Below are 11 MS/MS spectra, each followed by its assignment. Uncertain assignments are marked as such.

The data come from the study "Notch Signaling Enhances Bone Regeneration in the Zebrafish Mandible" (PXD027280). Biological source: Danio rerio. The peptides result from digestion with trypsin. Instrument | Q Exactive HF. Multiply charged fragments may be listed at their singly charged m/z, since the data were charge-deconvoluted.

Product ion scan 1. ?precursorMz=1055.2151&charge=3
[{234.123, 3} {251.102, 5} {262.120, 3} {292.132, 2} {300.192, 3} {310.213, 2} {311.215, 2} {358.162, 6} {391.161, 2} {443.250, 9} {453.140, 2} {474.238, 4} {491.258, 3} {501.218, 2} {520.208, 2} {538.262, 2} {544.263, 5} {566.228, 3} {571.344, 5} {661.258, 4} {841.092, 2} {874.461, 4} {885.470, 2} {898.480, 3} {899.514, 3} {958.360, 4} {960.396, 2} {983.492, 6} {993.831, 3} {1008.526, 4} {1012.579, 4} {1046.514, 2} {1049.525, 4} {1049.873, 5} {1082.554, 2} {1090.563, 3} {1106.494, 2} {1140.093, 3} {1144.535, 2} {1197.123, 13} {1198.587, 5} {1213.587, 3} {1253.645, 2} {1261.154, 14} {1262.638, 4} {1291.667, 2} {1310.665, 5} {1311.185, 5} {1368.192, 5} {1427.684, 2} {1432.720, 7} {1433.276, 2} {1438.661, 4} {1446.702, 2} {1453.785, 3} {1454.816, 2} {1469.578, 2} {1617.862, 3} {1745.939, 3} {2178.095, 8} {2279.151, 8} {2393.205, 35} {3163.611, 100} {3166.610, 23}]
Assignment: SVIEDVKNTYTTALLAYTFSLARDTNTR
Confidence in the match: probable, 90%
Mods: none | Monoisotopic mass: 3162.6197 Da | Order not fixed by the main ion series: S1-I3, Y10-D24, T25-R28
Annotated peaks: 491.26 -> y4; 2178.10 -> y19; 2279.15 -> y20; 1140.09 -> y20++; 2393.21 -> y21; 1197.12 -> y21++; 1261.15 -> y22++; 1310.67 -> y23++; 1368.19 -> y24++; 1432.72 -> y25++; 300.19 -> b3; 544.26 -> b5; 885.47 -> b8; 474.24 -> y4-NH3; 1427.68 -> y12-NH3; 898.48 -> y16-NH3++; 983.49 -> b18-H2O++; 1049.53 -> precursor-NH3+++; 3163.61 -> precursor; 358.16 -> int(IED)

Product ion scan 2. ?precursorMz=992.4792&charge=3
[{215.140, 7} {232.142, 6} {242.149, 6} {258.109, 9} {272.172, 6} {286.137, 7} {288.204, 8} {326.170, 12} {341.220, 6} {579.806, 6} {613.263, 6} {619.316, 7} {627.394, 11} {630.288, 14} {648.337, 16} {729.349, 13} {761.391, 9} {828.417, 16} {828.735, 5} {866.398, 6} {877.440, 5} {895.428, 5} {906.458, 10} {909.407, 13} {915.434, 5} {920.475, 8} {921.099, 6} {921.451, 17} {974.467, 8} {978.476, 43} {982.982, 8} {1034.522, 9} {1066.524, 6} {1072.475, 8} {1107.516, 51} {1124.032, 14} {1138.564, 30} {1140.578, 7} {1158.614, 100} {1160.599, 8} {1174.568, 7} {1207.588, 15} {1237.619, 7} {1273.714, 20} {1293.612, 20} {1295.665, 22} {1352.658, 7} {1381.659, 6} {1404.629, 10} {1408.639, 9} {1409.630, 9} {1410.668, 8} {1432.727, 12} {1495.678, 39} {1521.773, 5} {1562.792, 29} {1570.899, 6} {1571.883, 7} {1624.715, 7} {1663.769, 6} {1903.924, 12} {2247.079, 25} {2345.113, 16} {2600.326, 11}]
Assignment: TLYDHVDEVTC(cam)LSFHPTEQILASGSR
Confidence in the match: probable, 90%
Mods: carbamidomethylation on C11 | Monoisotopic mass: 2974.4131 Da | Taxon: Danio rerio | Order not fixed by the main ion series: T1-L2, Y3-H5, E8-V9, T10-F14, P16-R26
Annotated peaks: 1158.61 -> y11; 579.81 -> y11++; 1295.67 -> y12; 648.34 -> y12++; 1903.92 -> y17; 1066.52 -> y19++; 2247.08 -> y20; 1124.03 -> y20++; 921.10 -> y24+++; 215.14 -> b2; 630.29 -> b5; 729.35 -> b6; 1072.48 -> b9; 909.41 -> b15++

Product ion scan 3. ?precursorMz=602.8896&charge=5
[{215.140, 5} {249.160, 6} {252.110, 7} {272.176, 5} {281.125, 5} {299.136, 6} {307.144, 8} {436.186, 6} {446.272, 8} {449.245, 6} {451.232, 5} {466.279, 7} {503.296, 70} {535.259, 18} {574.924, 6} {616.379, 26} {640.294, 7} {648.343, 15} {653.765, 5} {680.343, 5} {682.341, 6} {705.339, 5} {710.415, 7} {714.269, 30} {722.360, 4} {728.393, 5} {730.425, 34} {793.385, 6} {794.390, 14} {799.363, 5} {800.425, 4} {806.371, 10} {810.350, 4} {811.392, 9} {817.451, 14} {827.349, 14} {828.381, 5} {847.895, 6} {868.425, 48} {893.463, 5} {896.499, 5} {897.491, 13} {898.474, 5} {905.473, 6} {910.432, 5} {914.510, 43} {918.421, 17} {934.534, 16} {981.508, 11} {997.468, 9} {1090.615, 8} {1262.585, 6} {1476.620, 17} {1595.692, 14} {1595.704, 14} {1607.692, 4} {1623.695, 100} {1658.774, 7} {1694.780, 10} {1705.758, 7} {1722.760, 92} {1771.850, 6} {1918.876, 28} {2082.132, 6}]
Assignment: HNHGFM(ox)WNEHLGFVLTC(cam)PSNLGTGLR
Confidence in the match: probable, 90%
Mods: oxidation on M6 and carbamidomethylation on C17 | Monoisotopic mass: 3009.4127 Da | Taxon: Danio rerio | Order not fixed by the main ion series: H1-N2, H3-H10, L11-G12, T16-C17, T23-R26
Annotated peaks: 446.27 -> y4; 503.30 -> y5; 616.38 -> y6; 730.43 -> y7; 817.45 -> y8; 914.51 -> y9; 252.11 -> b2; 653.77 -> b10++; 436.19 -> b10+++; 1476.62 -> b12; 1623.70 -> b13; 1722.76 -> b14; 574.92 -> b14+++; 918.42 -> b15++; 800.43 -> y8-NH3; 896.50 -> y9-H2O; 897.49 -> y9-NH3; 449.25 -> y9-NH3++; 1658.77 -> b14-CH4SO; 1705.76 -> b14-NH3; 1771.85 -> b15-CH4SO; 1918.88 -> b16-H2O; 1595.70 -> a13; 215.14 -> int(LT); 281.13 -> int(PSN-H2O); 299.14 -> int(PSN)

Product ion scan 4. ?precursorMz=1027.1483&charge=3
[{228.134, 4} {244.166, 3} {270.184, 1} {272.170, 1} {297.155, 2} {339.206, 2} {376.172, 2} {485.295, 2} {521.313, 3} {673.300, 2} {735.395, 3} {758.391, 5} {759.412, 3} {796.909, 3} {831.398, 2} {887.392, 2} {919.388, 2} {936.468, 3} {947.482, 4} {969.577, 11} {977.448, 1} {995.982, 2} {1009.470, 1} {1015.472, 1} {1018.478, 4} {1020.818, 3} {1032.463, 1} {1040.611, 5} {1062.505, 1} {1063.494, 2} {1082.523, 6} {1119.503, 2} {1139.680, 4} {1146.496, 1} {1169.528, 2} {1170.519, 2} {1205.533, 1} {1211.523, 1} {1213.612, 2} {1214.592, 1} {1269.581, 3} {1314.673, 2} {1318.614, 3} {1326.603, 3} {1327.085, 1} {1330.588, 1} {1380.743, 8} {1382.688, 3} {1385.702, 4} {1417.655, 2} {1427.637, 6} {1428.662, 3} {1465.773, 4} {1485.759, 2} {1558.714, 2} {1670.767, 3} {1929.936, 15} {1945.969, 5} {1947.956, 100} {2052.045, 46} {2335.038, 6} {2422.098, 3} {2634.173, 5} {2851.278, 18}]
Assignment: ILSLAC(cam)SPSGTSFVC(cam)SAAAHSGAVMESEPR
Confidence in the match: possible, 60%
Annotated peaks: 272.17 -> y2; 1062.51 -> y10; 1119.50 -> y22++; 2335.04 -> y23; 2422.10 -> y24; 1211.52 -> y24++; 1327.09 -> y26++; 1009.47 -> b20++

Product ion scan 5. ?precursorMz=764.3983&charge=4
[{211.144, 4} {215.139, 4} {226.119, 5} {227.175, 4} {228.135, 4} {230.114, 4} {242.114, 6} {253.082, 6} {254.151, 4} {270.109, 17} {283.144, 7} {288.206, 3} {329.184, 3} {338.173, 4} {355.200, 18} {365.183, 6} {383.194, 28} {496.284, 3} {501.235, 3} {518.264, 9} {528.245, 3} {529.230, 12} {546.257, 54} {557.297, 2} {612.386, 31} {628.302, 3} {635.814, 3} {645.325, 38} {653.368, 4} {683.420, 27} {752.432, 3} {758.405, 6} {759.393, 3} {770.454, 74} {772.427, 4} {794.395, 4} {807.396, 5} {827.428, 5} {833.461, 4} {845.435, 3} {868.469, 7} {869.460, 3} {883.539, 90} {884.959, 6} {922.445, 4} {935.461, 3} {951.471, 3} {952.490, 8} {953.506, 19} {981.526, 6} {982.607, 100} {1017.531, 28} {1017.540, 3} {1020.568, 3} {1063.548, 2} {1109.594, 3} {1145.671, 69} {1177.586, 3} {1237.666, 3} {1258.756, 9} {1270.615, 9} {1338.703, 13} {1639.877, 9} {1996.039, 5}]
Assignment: QVTALTSQTENLESTITQQLSQIQQHK
Confidence in the match: probable, 90%
Mods: none | Monoisotopic mass: 3053.5629 Da | Taxon: Danio rerio | Order not fixed by the main ion series: Q1-V2, A4-S7, Q8-E10, N11-L12, S14-I16, Q19-L20, S21-Q22, I23-K27
Annotated peaks: 653.37 -> y5; 868.47 -> y7; 1109.59 -> y9; 1237.67 -> y10; 1338.70 -> y11; 1639.88 -> y14; 884.96 -> y15++; 1996.04 -> y17; 1177.59 -> y20++; 228.14 -> b2; 329.18 -> b3; 383.19 -> b4-NH3; 496.28 -> b5-NH3

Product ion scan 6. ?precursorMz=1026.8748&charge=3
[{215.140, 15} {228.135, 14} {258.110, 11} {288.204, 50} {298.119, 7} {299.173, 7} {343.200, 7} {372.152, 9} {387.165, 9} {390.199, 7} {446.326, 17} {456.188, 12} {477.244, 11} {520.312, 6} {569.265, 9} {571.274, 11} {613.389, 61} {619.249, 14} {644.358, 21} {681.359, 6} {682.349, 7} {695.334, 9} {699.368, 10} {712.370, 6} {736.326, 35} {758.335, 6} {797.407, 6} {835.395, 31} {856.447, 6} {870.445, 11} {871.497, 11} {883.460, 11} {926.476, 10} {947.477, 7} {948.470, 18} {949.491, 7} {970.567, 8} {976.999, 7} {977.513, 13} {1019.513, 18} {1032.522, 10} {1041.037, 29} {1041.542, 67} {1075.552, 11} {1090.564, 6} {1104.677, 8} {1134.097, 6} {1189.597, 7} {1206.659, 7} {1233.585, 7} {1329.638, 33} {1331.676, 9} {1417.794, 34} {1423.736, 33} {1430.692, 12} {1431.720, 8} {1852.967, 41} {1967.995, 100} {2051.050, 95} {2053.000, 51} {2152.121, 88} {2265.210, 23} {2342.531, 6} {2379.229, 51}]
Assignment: VNWTAKLNAEDLAQGKLPC(cam)LGVPTQAQR
Confidence in the match: possible, 60%
Also possible: VLYPVASM(ox)RHLELWVTYYIRWNPR, unlikely, 5%
Annotated peaks under the best match: 856.45 -> y8; 1041.04 -> y19++; 2152.12 -> y20; 870.45 -> b16++; 1852.97 -> b17; 2379.23 -> b22; 1032.52 -> y19-NH3++; 1331.68 -> y25-NH3++; 682.35 -> b6-H2O; 797.41 -> b15-H2O++; 1041.54 -> y19++ iso1

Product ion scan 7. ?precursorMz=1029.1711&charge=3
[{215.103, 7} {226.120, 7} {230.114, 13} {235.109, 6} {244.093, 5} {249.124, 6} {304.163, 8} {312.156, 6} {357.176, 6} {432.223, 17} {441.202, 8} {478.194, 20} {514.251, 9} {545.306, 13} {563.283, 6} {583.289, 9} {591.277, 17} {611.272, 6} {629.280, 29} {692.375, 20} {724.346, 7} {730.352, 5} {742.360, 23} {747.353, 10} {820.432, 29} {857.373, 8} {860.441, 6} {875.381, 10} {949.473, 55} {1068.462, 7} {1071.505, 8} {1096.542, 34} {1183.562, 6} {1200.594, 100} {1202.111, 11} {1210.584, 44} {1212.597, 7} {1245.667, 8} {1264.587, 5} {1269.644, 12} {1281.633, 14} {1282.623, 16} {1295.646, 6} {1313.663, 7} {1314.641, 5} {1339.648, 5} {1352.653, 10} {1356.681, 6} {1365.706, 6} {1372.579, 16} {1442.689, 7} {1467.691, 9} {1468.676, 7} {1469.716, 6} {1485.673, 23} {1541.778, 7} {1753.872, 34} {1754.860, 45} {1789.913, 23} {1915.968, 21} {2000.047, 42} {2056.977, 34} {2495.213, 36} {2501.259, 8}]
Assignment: AGDYALPSSEIDIPDVELPGWLTNGHYR
Confidence in the match: probable, 90%
Mods: none | Monoisotopic mass: 3084.4829 Da | Taxon: Danio rerio | Order not fixed by the main ion series: A1-D3, Y4-A5, P7-I13, P14-D15, V16-E17, P19-W21, T23-R28
Annotated peaks: 747.35 -> y6; 860.44 -> y7; 1200.59 -> y10; 1313.66 -> y11; 1541.78 -> y13; 1753.87 -> y15; 2495.21 -> y22; 244.09 -> b3; 478.19 -> b5; 591.28 -> b6; 514.25 -> y4-H2O; 629.28 -> y5-NH3; 1183.56 -> y10-NH3; 1295.65 -> y11-H2O; 1314.64 -> b13-H2O; 563.28 -> a6; 312.16 -> int(PDV)

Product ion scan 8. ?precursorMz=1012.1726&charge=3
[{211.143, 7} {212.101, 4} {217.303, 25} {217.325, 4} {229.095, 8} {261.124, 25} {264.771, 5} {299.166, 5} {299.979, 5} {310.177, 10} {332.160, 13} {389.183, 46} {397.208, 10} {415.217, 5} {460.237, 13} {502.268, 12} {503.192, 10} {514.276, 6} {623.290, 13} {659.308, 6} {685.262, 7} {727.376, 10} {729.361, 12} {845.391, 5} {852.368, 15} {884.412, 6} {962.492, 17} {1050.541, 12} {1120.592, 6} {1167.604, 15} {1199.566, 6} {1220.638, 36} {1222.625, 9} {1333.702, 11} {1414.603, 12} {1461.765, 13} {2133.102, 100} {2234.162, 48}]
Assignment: AENNSWVTPIADQFQLGISHVFEYIR
Confidence in the match: probable, 90%
Mods: none | Monoisotopic mass: 3033.4985 Da | Taxon: Danio rerio | Order not fixed by the main ion series: A1-V7, P9-F14, G17-I18, S19-V21, F22-R26
Annotated peaks: 727.38 -> y5; 1050.54 -> y8; 1220.64 -> y10; 1333.70 -> y11; 1461.77 -> y12; 2133.10 -> y18; 2234.16 -> y19; 685.26 -> b6-NH3; 211.14 -> int(PI); 397.21 -> int(PIAD)

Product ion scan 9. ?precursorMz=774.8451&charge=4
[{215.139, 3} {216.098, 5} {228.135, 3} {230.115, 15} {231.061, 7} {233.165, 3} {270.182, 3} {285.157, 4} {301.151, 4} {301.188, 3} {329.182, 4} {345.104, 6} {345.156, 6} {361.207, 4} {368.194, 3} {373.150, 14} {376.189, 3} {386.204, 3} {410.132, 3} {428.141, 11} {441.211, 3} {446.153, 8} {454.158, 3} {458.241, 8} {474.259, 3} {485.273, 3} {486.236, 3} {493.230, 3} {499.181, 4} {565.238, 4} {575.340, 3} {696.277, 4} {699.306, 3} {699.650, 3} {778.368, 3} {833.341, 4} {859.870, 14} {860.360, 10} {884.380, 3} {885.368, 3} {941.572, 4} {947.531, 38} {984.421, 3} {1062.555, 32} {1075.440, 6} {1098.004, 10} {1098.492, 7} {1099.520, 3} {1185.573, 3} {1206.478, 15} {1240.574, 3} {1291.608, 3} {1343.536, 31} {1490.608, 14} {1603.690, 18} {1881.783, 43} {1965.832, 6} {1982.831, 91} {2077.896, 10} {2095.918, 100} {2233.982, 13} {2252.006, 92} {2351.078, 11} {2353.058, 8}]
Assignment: DDNTATGAVGVLTYDLFHMQNHMC(cam)TER
Confidence in the match: confident, 99%
Mods: carbamidomethylation on C24 | Monoisotopic mass: 3095.3535 Da | Taxon: Danio rerio | Order not fixed by the main ion series: A5-A8, Q20-N21, C24-R27
Annotated peaks: 565.24 -> y4; 696.28 -> y5; 833.34 -> y6; 1075.44 -> y8; 1206.48 -> y9; 1343.54 -> y10; 1490.61 -> y11; 1603.69 -> y12; 859.87 -> y13++; 1881.78 -> y14; 1982.83 -> y15; 2095.92 -> y16; 699.31 -> y16+++; 1098.00 -> y17++; 2252.01 -> y18; 2351.08 -> y19; 231.06 -> b2; 345.10 -> b3; 446.15 -> b4; 2077.90 -> y16-H2O; 2233.98 -> y18-H2O; 428.14 -> b4-H2O; 499.18 -> b5-H2O; 884.38 -> b10-H2O; 885.37 -> b10-NH3; 984.42 -> b11-NH3; 215.14 -> int(LT); 216.10 -> int(NT); 228.14 -> int(GAV); 230.12 -> int(ATG); 270.18 -> int(GVL); 285.16 -> int(GAVG); 301.15 -> int(ATGA); 329.18 -> int(TGAV); 376.19 -> int(DLF); 493.23 -> int(LTYD)

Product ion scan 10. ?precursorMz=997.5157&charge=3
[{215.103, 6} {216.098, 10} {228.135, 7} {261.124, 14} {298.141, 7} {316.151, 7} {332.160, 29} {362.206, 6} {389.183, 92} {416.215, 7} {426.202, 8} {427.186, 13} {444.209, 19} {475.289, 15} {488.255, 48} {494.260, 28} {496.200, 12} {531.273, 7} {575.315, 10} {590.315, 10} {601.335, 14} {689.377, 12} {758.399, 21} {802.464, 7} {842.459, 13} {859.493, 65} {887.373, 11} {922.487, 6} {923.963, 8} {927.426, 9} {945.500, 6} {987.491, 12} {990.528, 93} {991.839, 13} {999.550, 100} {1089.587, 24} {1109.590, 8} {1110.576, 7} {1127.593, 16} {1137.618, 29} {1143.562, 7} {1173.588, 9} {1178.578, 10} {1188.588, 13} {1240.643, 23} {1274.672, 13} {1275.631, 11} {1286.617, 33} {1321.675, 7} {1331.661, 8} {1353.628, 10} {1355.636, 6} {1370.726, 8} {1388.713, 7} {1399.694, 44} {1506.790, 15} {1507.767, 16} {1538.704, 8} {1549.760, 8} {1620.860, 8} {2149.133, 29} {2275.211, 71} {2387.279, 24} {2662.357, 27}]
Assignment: QSLDC(cam)LGEQVQLIHELQPDVILEASR
Confidence in the match: probable, 90%
Mods: carbamidomethylation on C5 | Monoisotopic mass: 2989.5179 Da | Taxon: Danio rerio | Order not fixed by the main ion series: Q1-S2, G7-I13, H14-L16, P18-I21, L22-R26
Annotated peaks: 575.32 -> y5; 999.55 -> y9; 1127.59 -> y10; 1506.79 -> y13; 1137.62 -> y20++; 2387.28 -> y21; 2662.36 -> y23; 1331.66 -> y23++; 216.10 -> b2; 444.21 -> b4; 1109.59 -> y10-H2O; 1110.58 -> y10-NH3; 922.49 -> y16-NH3++; 426.20 -> b4-H2O; 427.19 -> b4-NH3; 1353.63 -> b12-H2O; 923.96 -> b16-NH3++; 987.49 -> b17-H2O++; 1143.56 -> b20-NH3++; 1399.69 -> b25-H2O++; 416.22 -> a4; 991.84 -> precursor-NH3+++; 298.14 -> int(SLD-H2O); 316.15 -> int(SLD)

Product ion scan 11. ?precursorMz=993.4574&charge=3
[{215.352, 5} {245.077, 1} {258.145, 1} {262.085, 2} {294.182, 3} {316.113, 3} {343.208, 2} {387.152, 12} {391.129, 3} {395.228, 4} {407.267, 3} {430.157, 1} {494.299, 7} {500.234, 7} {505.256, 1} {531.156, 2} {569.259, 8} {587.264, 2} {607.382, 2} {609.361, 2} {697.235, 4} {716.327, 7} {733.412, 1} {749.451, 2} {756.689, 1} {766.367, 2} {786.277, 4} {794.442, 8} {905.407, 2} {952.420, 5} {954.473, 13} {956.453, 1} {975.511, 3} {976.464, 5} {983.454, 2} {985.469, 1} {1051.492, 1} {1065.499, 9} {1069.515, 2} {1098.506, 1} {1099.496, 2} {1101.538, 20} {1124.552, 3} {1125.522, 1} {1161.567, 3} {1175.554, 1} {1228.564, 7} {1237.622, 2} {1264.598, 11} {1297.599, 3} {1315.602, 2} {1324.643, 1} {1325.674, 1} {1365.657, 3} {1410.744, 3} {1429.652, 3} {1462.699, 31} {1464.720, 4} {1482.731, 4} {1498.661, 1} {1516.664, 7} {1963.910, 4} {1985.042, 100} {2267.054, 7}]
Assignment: SDSSAPGHGGVLYSNSPTYFC(cam)GQTLTFK
Confidence in the match: confident, 99%
Mods: carbamidomethylation on C21 | Monoisotopic mass: 2977.3552 Da | Taxon: Danio rerio | Order not fixed by the main ion series: S1-V11, G22-Q23, T24-L25, F27-K28
Annotated peaks: 294.18 -> y2; 395.23 -> y3; 609.36 -> y5; 794.44 -> y7; 954.47 -> y8; 1101.54 -> y9; 1264.60 -> y10; 1365.66 -> y11; 1462.70 -> y12; 952.42 -> b11; 1065.50 -> b12; 1228.56 -> b13; 1315.60 -> b14; 1429.65 -> b15; 1516.66 -> b16; 766.37 -> y13-H2O++; 430.16 -> b5-H2O; 1297.60 -> b14-H2O; 1498.66 -> b16-H2O; 505.26 -> int(PGHGGV)